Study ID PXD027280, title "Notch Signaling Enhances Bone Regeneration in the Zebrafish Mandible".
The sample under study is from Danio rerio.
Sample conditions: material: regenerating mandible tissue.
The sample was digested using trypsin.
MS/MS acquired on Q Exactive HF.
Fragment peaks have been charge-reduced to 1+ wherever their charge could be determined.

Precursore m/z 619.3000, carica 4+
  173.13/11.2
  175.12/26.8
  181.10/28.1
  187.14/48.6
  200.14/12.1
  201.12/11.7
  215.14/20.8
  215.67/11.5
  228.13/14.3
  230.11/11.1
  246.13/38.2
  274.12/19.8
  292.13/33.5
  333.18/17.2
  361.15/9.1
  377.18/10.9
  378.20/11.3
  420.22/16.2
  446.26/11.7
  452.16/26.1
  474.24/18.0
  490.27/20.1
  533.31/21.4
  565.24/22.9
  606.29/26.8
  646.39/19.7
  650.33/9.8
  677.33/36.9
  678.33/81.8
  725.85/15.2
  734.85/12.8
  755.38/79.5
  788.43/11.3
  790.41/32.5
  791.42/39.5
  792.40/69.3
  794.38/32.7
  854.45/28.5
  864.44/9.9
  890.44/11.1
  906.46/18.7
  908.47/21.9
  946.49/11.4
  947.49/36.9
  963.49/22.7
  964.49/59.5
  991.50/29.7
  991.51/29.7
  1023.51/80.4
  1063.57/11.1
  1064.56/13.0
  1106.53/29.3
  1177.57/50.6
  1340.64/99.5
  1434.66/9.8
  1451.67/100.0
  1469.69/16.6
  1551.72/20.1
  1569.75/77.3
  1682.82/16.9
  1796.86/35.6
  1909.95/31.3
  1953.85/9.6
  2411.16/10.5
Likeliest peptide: YQC[Carbamidomethyl]IINLTQYADHVHQLSDR
Match confidence: almost certain
Competing matches: none
Mods: carbamidomethylation on C3 | Chemical formula: C107H164N32O34S | Monoisotopic mass: 2473.1808 Da | Intensity explained: 56% | Bonds covered: 16 of 19 | From protein: Desmoplakin-B (dspb, A0A8M9PQ61) | Position in protein: 329-348 | Taxon: Danio rerio | Order taken from the database: Y1-Q2, H15-Q16, S18-D19
Annotation: y12-NH3 at 1451.67, y11 at 1340.64, b5 at 678.33, y6 at 755.38, y13 at 1569.75, y10 at 1177.57, int(LT-CO) at 187.14, y15 at 1796.86, b2 at 292.13, y16 at 1909.95, y8 at 991.51, y9 at 1106.53, y7 at 854.45, y1 at 175.12, b3 at 452.16, b4 at 565.24, int(LT) at 215.14, y13-H2O at 1551.72, y4 at 490.27, b2-H2O at 274.12, y14 at 1682.82, y12-H2O++ at 725.85, int(IN) at 228.13, y12++ at 734.85, int(IN-CO) at 200.14, int(LS) at 201.12, y16-H2O++ at 946.49, y6++ at 378.20, int(LS-CO) at 173.13, int(TQ) at 230.11, y3 at 377.18, a5 at 650.33